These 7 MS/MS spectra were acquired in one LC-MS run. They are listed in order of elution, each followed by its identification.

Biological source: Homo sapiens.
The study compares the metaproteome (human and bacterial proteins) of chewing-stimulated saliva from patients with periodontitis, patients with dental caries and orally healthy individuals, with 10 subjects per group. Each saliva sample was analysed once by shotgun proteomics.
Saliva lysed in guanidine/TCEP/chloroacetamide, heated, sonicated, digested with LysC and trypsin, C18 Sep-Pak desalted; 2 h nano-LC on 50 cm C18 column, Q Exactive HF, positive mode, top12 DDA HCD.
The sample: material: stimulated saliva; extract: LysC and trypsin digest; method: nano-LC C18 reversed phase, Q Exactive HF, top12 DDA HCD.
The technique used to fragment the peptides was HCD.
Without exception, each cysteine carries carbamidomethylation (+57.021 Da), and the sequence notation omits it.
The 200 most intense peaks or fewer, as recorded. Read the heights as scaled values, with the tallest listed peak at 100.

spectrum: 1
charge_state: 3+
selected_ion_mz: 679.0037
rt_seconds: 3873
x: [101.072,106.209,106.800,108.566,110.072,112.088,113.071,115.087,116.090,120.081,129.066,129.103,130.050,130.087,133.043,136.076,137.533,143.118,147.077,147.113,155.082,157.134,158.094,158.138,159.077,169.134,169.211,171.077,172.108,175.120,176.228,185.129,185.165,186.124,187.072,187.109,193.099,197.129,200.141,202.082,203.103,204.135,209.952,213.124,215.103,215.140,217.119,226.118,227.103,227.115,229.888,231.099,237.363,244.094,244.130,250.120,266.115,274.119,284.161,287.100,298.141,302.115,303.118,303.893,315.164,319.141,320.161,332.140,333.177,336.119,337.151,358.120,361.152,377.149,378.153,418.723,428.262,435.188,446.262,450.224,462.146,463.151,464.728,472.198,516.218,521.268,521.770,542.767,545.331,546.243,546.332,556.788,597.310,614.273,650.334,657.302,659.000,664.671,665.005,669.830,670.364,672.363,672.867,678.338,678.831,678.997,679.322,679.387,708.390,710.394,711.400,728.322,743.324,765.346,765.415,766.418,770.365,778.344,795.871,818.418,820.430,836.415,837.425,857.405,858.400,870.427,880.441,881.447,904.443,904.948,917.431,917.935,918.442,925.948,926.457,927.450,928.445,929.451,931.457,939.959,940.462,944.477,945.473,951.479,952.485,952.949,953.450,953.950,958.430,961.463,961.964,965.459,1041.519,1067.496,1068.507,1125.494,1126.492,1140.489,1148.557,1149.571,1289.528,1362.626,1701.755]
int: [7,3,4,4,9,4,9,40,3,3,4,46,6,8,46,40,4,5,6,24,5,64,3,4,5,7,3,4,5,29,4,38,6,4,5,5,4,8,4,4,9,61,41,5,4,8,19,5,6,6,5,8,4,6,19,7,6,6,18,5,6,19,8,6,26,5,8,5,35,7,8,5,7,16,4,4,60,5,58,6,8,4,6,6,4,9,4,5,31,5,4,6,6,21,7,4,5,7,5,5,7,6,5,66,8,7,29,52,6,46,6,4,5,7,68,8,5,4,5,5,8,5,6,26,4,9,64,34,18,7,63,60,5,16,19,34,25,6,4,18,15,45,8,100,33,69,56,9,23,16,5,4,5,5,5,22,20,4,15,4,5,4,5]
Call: IASRPGQCGR[+0.9840]ADGYVLEGK
Estimated confidence: probable
Monoisotopic mass: 2033.9953 Da | Measured neutral mass: 2033.989 Da
Peak identities:
- 951.479: y9
- 952.949: y18-NH3²⁺
- 765.415: y7
- 157.134: a2
- 880.441: y8
- 917.431: y17-NH3²⁺
- 204.135: y2
- 428.262: b4
- 917.935: y17-NH3²⁺ iso1
- 446.262: y4
- 953.450: y18-NH3²⁺ iso1
- 133.043: imm(C(cam))
- 710.394: b7
- 129.103: y1-H2O
- 136.076: imm(Y)
- 185.129: b2
- 333.177: y3
- 927.450: b9
- 881.447: y8 iso1
- 952.485: y9 iso1
- 545.331: y5
- 315.164: y3-H2O
- 147.113: y1
- 926.457: y17²⁺ iso1
- 961.463: y18²⁺
- 925.948: y17²⁺
- 1148.557: y11-NH3
- 870.427: b8
- 953.950: y18-NH3²⁺ iso2
- 320.161: internal GYV
- 766.418: y7 iso1
- 130.087: y1-NH3
- 101.072: imm(Q)
- 336.119: internal DGY
- 711.400: b7 iso1
- 244.094: internal ADG
- 708.390: y6
- 961.964: y18²⁺ iso1
- 435.188: internal DGYV
- 155.082: internal PG
- 795.871: y15-NH3²⁺
- 542.767: b10²⁺
- 918.442: y17-NH3²⁺ iso2
- 187.072: internal AD
- 187.109: y2-NH3
- 159.077: internal AS
- 1149.571: y11-NH3 iso1
- 546.332: y5 iso1
- 158.138: a2 iso1
- 112.088: imm(R-NH3)
- 186.124: y2-H2O

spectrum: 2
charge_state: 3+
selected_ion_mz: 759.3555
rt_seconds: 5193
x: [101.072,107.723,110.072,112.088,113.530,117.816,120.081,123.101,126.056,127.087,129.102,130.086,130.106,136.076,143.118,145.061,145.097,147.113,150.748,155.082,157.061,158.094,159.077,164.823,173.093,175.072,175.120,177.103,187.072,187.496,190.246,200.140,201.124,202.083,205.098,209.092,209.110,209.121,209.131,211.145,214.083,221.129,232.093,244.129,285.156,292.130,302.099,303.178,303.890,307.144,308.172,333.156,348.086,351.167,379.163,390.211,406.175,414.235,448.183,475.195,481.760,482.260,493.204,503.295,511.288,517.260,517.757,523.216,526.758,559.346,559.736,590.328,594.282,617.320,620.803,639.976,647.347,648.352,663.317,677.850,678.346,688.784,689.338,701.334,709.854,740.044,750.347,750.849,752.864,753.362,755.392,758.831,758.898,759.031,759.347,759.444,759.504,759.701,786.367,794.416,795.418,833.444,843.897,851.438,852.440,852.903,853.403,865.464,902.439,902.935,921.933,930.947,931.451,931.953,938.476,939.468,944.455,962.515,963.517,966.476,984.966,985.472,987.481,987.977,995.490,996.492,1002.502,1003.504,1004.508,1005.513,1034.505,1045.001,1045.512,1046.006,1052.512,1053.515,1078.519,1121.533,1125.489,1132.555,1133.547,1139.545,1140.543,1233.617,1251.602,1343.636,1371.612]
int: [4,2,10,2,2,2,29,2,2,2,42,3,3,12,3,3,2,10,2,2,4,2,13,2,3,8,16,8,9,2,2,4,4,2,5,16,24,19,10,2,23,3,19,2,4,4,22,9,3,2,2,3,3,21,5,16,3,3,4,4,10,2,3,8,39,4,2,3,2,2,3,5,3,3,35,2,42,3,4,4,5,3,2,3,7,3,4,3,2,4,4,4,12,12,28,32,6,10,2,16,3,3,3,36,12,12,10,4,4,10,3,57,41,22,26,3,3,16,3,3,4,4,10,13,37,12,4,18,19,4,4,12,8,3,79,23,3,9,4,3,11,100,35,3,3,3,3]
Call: [+42.0106]-GGIGGGFGGGSSGFSGGSGFGSISGAR
Estimated confidence: probable
Monoisotopic mass: 2275.0254 Da | Measured neutral mass: 2275.045 Da
Peak identities:
- 1139.545: y13
- 1052.512: y12
- 647.347: y7
- 995.490: y11
- 851.438: y9
- 1140.543: y13 iso1
- 120.081: imm(F)
- 759.347: p³⁺
- 938.476: y10
- 214.083: internal GSS-H2O
- 1053.515: y12 iso1
- 232.093: internal GSS
- 175.120: y1
- 390.211: y4
- 794.416: y8
- 852.440: y9 iso1
- 996.492: y11 iso1
- 303.178: y3
- 1121.533: y13-H2O
- 503.295: y5
- 590.328: y6
- 379.163: internal SSGF
- 663.317: y15-H2O²⁺
- 750.347: y17-H2O²⁺
- 157.061: b2
- 292.130: internal SGF
- 285.156: internal GIGG
- 1034.505: y12-H2O
- 1343.636: y15
- 648.352: y7 iso1
- 795.418: y8 iso1
- 750.849: y17-H2O²⁺ iso1
- 526.758: y12²⁺
- 202.083: internal GGS
- 158.094: y1-NH3
- 112.088: imm(R-NH3)

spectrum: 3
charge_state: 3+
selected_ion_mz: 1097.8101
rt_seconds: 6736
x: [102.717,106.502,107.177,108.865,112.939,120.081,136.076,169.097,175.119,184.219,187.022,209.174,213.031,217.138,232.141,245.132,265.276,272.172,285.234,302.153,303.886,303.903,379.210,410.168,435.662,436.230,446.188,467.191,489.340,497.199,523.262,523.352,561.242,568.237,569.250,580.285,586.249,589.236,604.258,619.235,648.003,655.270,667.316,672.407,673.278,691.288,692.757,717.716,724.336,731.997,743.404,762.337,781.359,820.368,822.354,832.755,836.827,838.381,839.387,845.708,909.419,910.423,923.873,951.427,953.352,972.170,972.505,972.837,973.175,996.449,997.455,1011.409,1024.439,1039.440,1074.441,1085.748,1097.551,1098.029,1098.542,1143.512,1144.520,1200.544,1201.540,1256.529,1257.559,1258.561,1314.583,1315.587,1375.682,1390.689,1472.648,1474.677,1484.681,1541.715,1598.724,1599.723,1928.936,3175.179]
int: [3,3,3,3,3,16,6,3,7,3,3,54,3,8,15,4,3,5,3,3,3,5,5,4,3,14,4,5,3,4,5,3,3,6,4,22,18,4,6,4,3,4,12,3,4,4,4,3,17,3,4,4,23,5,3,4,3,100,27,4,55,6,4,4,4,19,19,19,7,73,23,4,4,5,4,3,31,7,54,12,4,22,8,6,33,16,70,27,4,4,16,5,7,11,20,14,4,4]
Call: SSSTTSASAGGYGGGYGGGMGGGLGGGFSAGGGSGSGFGR
Estimated confidence: confident
Monoisotopic mass: 3290.3919 Da | Measured neutral mass: 3290.408 Da
Peak identities:
- 838.381: y10
- 996.449: y12
- 1314.583: y16
- 909.419: y11
- 1257.559: y15
- 1315.587: y16 iso1
- 839.387: y10 iso1
- 997.455: y12 iso1
- 781.359: y9
- 580.285: y6
- 1200.544: y14
- 1598.724: y20
- 724.336: y8
- 1258.561: y15 iso1
- 120.081: imm(F)
- 232.141: y2
- 436.230: y4
- 1599.723: y20 iso1
- 667.316: y7
- 1143.512: y13
- 1541.715: y19
- 1201.540: y14 iso1
- 175.119: y1
- 1484.681: y18
- 910.423: y11 iso1
- 1256.529: y31²⁺
- 604.258: b7-H2O
- 136.076: imm(Y)
- 820.368: y10-H2O
- 379.210: y3
- 523.262: y5
- 1039.440: b12-H2O
- 1144.520: y13 iso1
- 691.288: b8-H2O
- 446.188: b5-H2O

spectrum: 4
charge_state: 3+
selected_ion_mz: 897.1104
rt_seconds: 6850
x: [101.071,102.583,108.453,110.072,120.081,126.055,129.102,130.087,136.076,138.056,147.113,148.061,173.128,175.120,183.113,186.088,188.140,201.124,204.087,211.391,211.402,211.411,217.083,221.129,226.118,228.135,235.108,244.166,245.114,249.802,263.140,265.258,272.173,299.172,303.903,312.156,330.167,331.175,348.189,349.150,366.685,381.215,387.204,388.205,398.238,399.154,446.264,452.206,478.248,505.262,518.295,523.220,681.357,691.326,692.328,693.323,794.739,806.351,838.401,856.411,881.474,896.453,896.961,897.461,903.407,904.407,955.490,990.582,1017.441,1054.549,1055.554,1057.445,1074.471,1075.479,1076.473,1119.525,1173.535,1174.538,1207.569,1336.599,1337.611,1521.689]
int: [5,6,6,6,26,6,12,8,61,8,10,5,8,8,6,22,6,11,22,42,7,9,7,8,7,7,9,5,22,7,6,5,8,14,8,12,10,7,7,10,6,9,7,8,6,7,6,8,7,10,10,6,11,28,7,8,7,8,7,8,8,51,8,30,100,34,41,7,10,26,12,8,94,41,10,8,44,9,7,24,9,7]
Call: ISEVQANNVVLGQYVGNPDGEGEATK as its M+1 isotope
Estimated confidence: probable
Monoisotopic mass: 2687.3039 Da | Measured neutral mass: 2688.309 Da (M+1 peak)
Peak identities:
- 903.407: y9
- 1074.471: y11
- 136.076: imm(Y)
- 1173.535: y12
- 955.490: b9
- 1075.479: y11 iso1
- 904.407: y9 iso1
- 691.326: y7
- 1054.549: b10
- 1336.599: y13
- 186.088: internal AN
- 299.172: internal VQA
- 129.102: y1-H2O
- 1055.554: b10 iso1
- 312.156: b3-H2O
- 201.124: b2
- 349.150: internal GQY
- 330.167: b3
- 505.262: y5
- 147.113: y1
- 1017.441: y10
- 1174.538: y12 iso1
- 1337.611: y13 iso1
- 856.411: b8
- 130.087: y1-NH3
- 452.206: y9²⁺
- 1057.445: y11-NH3
- 806.351: y8
- 173.128: a2
- 692.328: y7 iso1
- 1521.689: y15
- 228.135: internal VQ
- 217.083: internal SE
- 399.154: internal PDGE
- 838.401: b8-H2O
- 263.140: internal YV
- 183.113: b2-H2O
- 398.238: internal VLGQ
- 101.071: imm(Q)

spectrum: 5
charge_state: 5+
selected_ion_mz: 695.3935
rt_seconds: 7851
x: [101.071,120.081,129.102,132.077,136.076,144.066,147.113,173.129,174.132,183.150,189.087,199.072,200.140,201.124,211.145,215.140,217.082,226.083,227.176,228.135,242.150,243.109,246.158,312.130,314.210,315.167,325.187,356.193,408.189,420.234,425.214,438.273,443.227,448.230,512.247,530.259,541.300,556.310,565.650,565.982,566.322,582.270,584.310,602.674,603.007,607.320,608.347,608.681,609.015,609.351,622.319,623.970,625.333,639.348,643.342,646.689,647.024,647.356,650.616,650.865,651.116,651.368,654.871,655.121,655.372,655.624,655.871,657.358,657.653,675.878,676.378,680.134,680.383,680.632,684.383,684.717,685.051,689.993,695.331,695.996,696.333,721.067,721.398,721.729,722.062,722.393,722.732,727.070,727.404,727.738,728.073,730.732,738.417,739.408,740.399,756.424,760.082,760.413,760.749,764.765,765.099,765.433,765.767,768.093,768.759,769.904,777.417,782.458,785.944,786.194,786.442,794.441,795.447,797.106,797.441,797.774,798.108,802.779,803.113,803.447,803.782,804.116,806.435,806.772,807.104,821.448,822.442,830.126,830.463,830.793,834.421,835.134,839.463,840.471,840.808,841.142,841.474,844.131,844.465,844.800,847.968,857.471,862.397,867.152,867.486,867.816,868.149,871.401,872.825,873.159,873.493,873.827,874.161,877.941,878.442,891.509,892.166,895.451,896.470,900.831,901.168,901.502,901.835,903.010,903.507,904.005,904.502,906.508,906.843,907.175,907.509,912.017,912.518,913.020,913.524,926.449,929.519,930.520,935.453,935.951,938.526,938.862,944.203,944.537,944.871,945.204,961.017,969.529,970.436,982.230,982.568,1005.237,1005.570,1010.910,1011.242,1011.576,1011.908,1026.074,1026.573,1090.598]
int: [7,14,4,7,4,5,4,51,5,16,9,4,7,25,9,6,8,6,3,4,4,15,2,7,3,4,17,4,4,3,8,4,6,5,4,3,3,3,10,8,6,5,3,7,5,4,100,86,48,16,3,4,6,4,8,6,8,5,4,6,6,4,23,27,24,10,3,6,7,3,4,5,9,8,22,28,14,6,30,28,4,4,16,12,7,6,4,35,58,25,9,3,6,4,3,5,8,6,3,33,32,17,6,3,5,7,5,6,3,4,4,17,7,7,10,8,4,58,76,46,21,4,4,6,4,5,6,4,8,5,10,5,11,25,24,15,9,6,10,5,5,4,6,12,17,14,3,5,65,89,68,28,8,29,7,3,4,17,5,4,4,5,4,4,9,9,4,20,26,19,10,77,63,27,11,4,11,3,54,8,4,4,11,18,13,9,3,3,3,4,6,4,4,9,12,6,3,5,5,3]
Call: TVNQSLLTPLNLQIDPAIQRVRAEEREQIK
Estimated confidence: probable
Monoisotopic mass: 3471.9162 Da | Measured neutral mass: 3471.931 Da
Peak identities:
- 608.347: y15³⁺
- 873.159: y22³⁺ iso1
- 608.681: y15³⁺ iso1
- 912.017: y15²⁺
- 803.113: y20³⁺ iso1
- 873.493: y22³⁺ iso2
- 872.825: y22³⁺
- 912.518: y15²⁺ iso1
- 802.779: y20³⁺
- 727.404: y18³⁺ iso1
- 173.129: a2
- 609.015: y15³⁺ iso2
- 803.447: y20³⁺ iso2
- 727.070: y18³⁺
- 764.765: y19³⁺
- 765.099: y19³⁺ iso1
- 873.827: y22³⁺ iso3
- 684.717: y17³⁺ iso1
- 913.020: y15²⁺ iso2
- 906.843: y23³⁺ iso1
- 727.738: y18³⁺ iso2
- 201.124: b2
- 840.471: y21³⁺
- 840.808: y21³⁺ iso1
- 655.372: y28⁵⁺
- 684.383: y17³⁺
- 803.782: y20³⁺ iso3
- 906.508: y23³⁺
- 907.175: y23³⁺ iso2
- 944.537: y24³⁺ iso1
- 765.433: y19³⁺ iso2
- 325.187: internal PLN
- 183.150: internal PL-CO
- 609.351: y15³⁺ iso3
- 841.142: y21³⁺ iso2
- 243.109: internal NQ
- 685.051: y17³⁺ iso2
- 944.871: y24³⁺ iso2
- 1011.242: y26³⁺ iso1
- 913.524: y15²⁺ iso3
- 839.463: b8-H2O
- 944.203: y24³⁺
- 907.509: y23³⁺ iso3
- 903.507: y15-NH3²⁺
- 728.073: y18³⁺ iso3
- 945.204: y24³⁺ iso3
- 211.145: internal PL
- 841.474: y21³⁺ iso3
- 904.005: y15-NH3²⁺ iso1
- 1010.910: y26³⁺
- 425.214: b4-H2O
- 643.342: b6
- 647.024: y16³⁺ iso1
- 101.071: imm(Q)
- 200.140: internal LN-CO
- 625.333: b6-H2O
- 1011.576: y26³⁺ iso2
- 215.140: internal LT
- 765.767: y19³⁺ iso3
- 738.417: b7-H2O
- 443.227: b4
- 646.689: y16³⁺
- 756.424: b7
- 1026.573: y17²⁺ iso1
- 1026.074: y17²⁺
- 647.356: y16³⁺ iso2
- 174.132: a2 iso1
- 438.273: internal PLNL
- 904.502: y15-NH3²⁺ iso2
- 903.010: y15-H2O²⁺
- 228.135: internal LN
- 129.102: y1-H2O
- 512.247: b5-H2O
- 857.471: b8
- 315.167: b3
- 242.150: internal LQ
- 356.193: internal NLQ
- 147.113: y1
- 530.259: b5
- 227.176: internal LL
- 961.017: y16-NH3²⁺
- 969.529: y16²⁺
- 1011.908: y26³⁺ iso3
- 314.210: internal SLL

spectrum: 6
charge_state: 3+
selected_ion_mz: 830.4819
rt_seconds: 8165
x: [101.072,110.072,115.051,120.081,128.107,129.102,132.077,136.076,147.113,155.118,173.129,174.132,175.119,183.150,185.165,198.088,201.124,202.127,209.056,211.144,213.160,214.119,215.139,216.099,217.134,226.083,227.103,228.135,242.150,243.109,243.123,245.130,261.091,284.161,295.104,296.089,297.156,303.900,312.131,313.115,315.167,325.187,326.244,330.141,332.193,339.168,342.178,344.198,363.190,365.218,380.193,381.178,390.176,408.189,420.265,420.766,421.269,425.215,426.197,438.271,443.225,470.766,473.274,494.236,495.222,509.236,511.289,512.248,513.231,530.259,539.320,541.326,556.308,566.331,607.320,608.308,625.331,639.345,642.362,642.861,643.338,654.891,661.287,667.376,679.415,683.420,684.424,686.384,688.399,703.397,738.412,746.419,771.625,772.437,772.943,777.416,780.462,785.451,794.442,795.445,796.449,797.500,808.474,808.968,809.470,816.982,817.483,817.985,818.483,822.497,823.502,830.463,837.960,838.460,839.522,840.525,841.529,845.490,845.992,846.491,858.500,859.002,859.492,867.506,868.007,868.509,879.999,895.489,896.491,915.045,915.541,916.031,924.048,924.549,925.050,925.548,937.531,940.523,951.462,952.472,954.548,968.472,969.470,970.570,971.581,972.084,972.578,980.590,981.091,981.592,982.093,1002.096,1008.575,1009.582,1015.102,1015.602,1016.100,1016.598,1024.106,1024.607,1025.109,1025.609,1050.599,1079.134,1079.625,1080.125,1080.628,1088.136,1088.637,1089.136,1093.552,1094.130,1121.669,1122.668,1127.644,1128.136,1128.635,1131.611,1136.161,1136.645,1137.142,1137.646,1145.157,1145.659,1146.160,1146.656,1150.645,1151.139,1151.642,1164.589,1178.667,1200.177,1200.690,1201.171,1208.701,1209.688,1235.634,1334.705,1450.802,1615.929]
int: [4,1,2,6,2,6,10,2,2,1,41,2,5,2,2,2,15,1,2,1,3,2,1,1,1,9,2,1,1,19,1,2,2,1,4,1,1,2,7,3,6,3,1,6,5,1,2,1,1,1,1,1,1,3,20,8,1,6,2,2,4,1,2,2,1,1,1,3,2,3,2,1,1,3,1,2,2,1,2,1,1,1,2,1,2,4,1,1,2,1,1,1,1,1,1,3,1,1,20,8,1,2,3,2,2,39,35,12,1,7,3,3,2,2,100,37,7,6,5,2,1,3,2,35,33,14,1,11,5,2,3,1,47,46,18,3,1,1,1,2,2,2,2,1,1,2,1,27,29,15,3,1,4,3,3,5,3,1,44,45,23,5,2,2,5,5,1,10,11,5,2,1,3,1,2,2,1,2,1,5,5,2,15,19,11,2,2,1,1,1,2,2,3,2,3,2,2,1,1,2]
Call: TVNQSLLTPLNLQIDPAIQRVR
Estimated confidence: probable
Monoisotopic mass: 2488.4126 Da | Measured neutral mass: 2488.424 Da
Peak identities:
- 839.522: y7
- 924.048: y16²⁺
- 924.549: y16²⁺ iso1
- 1024.607: y18²⁺ iso1
- 1024.106: y18²⁺
- 173.129: a2
- 816.982: y14²⁺
- 840.525: y7 iso1
- 817.483: y14²⁺ iso1
- 867.506: y15²⁺
- 868.007: y15²⁺ iso1
- 981.091: y17²⁺ iso1
- 980.590: y17²⁺
- 1025.109: y18²⁺ iso2
- 420.265: y7²⁺
- 1145.659: y20²⁺ iso1
- 243.109: internal NQ
- 925.050: y16²⁺ iso2
- 1145.157: y20²⁺
- 201.124: b2
- 981.592: y17²⁺ iso2
- 868.509: y15²⁺ iso2
- 817.985: y14²⁺ iso2
- 1146.160: y20²⁺ iso2
- 1088.637: y19²⁺ iso1
- 1088.136: y19²⁺
- 420.766: y7²⁺ iso1
- 312.131: internal NQS-H2O
- 841.529: y7 iso2
- 822.497: y7-NH3
- 315.167: b3
- 330.141: internal NQS
- 425.215: b4-H2O
- 1079.625: y19-NH3²⁺
- 1015.602: y18-NH3²⁺
- 1089.136: y19²⁺ iso2
- 1025.609: y18²⁺ iso3
- 1080.125: y19-NH3²⁺ iso1
- 1136.645: y20-NH3²⁺
- 175.119: y1
- 1137.142: y20-NH3²⁺ iso1
- 101.072: imm(Q)
- 443.225: b4
- 1015.102: y18-H2O²⁺
- 566.331: internal PLNLQ
- 915.541: y16-NH3²⁺
- 325.187: internal PLN
- 1016.100: y18-NH3²⁺ iso1
- 512.248: b5-H2O
- 925.548: y16²⁺ iso3
- 808.474: y14-NH3²⁺
- 982.093: y17²⁺ iso3
- 823.502: y7-NH3 iso1
- 530.259: b5
- 174.132: a2 iso1
- 915.045: y16-H2O²⁺
- 1137.646: y20-NH3²⁺ iso2
- 679.415: internal PLNLQI
- 438.271: internal PLNL
- 214.119: internal VN
- 183.150: internal PL-CO
- 1178.667: y10-NH3
- 625.331: b6-H2O
- 198.088: internal QS-H2O
- 342.178: internal VNQ
- 1079.134: y19-H2O²⁺
- 972.084: y17-NH3²⁺
- 513.231: b5-NH3
- 954.548: y8
- 1146.656: y20²⁺ iso3
- 426.197: b4-NH3
- 1615.929: y14-NH3
- 215.139: internal LT
- 1136.161: y20-H2O²⁺
- 937.531: y8-NH3
- 818.483: y14²⁺ iso3
- 643.338: b6
- 421.269: y7²⁺ iso2
- 1080.628: y19-NH3²⁺ iso2
- 703.397: y12-NH3²⁺
- 211.144: internal PL
- 654.891: y11²⁺
- 228.135: internal LN
- 972.578: y17-NH3²⁺ iso1
- 216.099: internal QS
- 858.500: y15-H2O²⁺
- 541.326: y4-NH3
- 297.156: b3-H2O
- 202.127: b2 iso1
- 971.581: y17-H2O²⁺
- 738.412: b7-H2O
- 242.150: internal LQ
- 1016.598: y18-NH3²⁺ iso2

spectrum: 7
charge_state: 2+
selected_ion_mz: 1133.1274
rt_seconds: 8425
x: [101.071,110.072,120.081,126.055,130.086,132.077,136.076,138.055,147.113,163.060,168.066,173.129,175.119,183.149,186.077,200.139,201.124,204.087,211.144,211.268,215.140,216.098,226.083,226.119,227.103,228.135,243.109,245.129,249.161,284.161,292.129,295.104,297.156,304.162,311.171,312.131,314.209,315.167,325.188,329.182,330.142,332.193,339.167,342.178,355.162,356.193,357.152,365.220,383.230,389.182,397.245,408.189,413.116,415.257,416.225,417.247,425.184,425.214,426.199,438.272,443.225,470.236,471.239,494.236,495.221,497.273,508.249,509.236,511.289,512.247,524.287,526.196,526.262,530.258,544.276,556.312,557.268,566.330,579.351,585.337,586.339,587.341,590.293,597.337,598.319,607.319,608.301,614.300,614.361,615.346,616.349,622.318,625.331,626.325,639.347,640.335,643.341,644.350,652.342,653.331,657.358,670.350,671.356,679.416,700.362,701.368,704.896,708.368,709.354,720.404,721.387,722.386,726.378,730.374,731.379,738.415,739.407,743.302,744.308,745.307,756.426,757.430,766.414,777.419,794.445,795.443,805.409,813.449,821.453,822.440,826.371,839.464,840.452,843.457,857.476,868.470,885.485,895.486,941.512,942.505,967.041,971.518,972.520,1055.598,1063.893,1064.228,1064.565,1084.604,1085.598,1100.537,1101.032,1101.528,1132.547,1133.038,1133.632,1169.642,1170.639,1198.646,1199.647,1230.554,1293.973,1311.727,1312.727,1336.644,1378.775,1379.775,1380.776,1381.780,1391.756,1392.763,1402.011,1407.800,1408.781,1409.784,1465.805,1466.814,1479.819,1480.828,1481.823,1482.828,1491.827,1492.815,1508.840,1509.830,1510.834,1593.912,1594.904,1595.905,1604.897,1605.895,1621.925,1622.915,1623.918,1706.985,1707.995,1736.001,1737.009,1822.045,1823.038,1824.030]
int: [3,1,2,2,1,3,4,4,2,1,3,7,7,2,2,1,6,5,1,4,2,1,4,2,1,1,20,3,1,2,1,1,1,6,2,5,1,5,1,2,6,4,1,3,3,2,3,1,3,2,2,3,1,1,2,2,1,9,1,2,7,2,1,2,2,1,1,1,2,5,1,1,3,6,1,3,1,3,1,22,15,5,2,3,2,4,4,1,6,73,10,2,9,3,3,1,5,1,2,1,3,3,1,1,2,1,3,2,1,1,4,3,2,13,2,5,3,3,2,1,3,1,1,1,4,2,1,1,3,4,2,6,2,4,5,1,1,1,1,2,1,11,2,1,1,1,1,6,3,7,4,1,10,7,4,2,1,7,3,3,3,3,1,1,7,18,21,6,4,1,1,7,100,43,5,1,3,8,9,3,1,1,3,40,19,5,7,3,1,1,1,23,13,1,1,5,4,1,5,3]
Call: TVNQSLLTPLNLQIDPTIQ[+0.9840]R
Estimated confidence: confident
Monoisotopic mass: 2264.2376 Da | Measured neutral mass: 2264.240 Da
Peak identities:
- 1408.781: y12
- 615.346: y5
- 1409.784: y12 iso1
- 1509.830: y13
- 1622.915: y14
- 243.109: internal NQ
- 1510.834: y13 iso1
- 730.374: y6
- 1623.918: y14 iso1
- 971.518: y8
- 616.349: y5 iso1
- 425.214: b4-H2O
- 625.331: b6-H2O
- 173.129: a2
- 443.225: b4
- 1198.646: y10
- 175.119: y1
- 1084.604: y9
- 530.258: b5
- 201.124: b2
- 330.142: internal NQS
- 839.464: b8-H2O
- 304.162: y2
- 315.167: b3
- 312.131: internal NQS-H2O
- 1736.001: y15
- 738.415: b7-H2O
- 857.476: b8
- 512.247: b5-H2O
- 643.341: b6
- 1823.038: y16
- 843.457: y7
- 1737.009: y15 iso1
- 1391.756: y12-NH3
- 756.426: b7
- 739.407: b7-NH3
- 1824.030: y16 iso1
- 342.178: internal VNQ
- 101.071: imm(Q)
- 1199.647: y10 iso1
- 566.330: internal PLNLQ
- 597.337: y5-H2O
- 1085.598: y9 iso1
- 704.896: y12²⁺
- 1311.727: y11
- 417.247: y3
- 840.452: b8-NH3
- 311.171: internal QSL-H2O
- 972.520: y8 iso1
- 598.319: y5-NH3
- 438.272: internal PLNL
- 329.182: internal QSL
- 356.193: internal NLQ
- 183.149: internal PL-CO
- 215.140: internal LT
- 731.379: y6 iso1
- 228.135: internal LN
- 325.188: internal PLN
- 211.144: internal PL
- 1491.827: y13-H2O
- 679.416: internal PLNLQI
- 1392.763: y12-NH3 iso1
- 216.098: internal QS
- 1604.897: y14-H2O
- 297.156: b3-H2O
- 1312.727: y11 iso1
- 1605.895: y14-H2O iso1
- 967.041: y17-H2O²⁺
- 314.209: internal SLL
- 426.199: b4-NH3
- 415.257: internal SLLT
- 757.430: b7 iso1
- 200.139: internal LN-CO
- 644.350: b6 iso1